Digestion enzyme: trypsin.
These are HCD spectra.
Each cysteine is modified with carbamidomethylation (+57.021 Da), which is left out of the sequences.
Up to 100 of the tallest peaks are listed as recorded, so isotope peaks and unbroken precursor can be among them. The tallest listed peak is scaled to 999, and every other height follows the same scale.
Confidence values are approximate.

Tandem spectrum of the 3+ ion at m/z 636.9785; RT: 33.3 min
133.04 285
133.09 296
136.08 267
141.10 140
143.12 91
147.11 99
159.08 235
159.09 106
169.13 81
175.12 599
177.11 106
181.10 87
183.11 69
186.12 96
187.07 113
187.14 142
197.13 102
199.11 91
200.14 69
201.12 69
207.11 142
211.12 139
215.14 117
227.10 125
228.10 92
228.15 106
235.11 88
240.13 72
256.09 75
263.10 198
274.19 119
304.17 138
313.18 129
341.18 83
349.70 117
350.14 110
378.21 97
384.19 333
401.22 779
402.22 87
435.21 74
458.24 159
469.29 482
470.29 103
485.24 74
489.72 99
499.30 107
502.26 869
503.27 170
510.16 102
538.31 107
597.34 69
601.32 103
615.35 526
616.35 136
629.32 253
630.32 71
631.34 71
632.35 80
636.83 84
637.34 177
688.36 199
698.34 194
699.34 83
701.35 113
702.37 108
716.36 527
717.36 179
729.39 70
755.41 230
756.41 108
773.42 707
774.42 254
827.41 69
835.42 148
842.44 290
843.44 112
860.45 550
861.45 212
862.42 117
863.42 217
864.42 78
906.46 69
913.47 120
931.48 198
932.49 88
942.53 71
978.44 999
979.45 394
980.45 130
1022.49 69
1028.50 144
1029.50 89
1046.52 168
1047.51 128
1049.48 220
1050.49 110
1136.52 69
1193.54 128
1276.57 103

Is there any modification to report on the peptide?
No modification to report.

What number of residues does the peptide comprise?
The peptide has 17 residues.

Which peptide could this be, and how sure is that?
#1 ARIQCSFDASGTLTPER, probability 99%

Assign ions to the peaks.
y1 175.12 | y3 401.22 | y4 502.26 | y5 615.35 | y7 773.42 | y8 860.45 | y9 931.48 | y10 1046.52 | b2 228.15 | b4 469.29 | b5 629.32 | b7 863.42 | b8 978.44 | b8 2+ 489.72 | b9 1049.48 | b10 1136.52 | b11 1193.54 | y3-NH3 384.19 | y4-NH3 485.24 | y5-H2O 597.34 | y6-H2O 2+ 349.70 | y7-H2O 755.41 | y7-H2O 2+ 378.21 | y8-H2O 842.44 | y9-H2O 913.47 | y10-H2O 1028.50 | b2-NH3 211.12 | b6-H2O 698.34 | b12-H2O 1276.57 | a7 835.42 | internal AS 159.08 | internal TP-H2O 181.10 | internal DA 187.07 | internal TL-CO 187.14 | internal TL-H2O 197.13 | internal TP 199.11 | internal SF-CO 207.11 | internal TL 215.14 | internal PE 227.10 | internal SF 235.11 | internal FD 263.10 | internal SFD 350.14 | internal CSFD 510.16 | imm(C(cam)) 133.04 | y3 M+1 402.22 | b4 M+1 470.29 | y4 M+1 503.27 | y5 M+1 616.35 | b5 M+1 630.32 | y7-H2O M+1 756.41 | y7 M+1 774.42 | y8-H2O M+1 843.44 | y8 M+1 861.45 | b7 M+1 864.42 | b8 M+1 979.45 | b8 M+2 980.45 | y10-H2O M+1 1029.50 | b9 M+1 1050.49

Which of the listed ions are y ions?
y1, y3, y4, y5, y7, y8, y9 and y10.

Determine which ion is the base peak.
m/z: 978.44 | Ion: b8 | Description: the first 8 residues (ARIQCSFD), charge 1+

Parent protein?
Olfactomedin-like protein 3 (OLFML3, Q9NRN5), residues 343 to 359.

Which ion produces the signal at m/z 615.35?
m/z 615.35: y5, the last 5 residues (LTPER), charge 1+.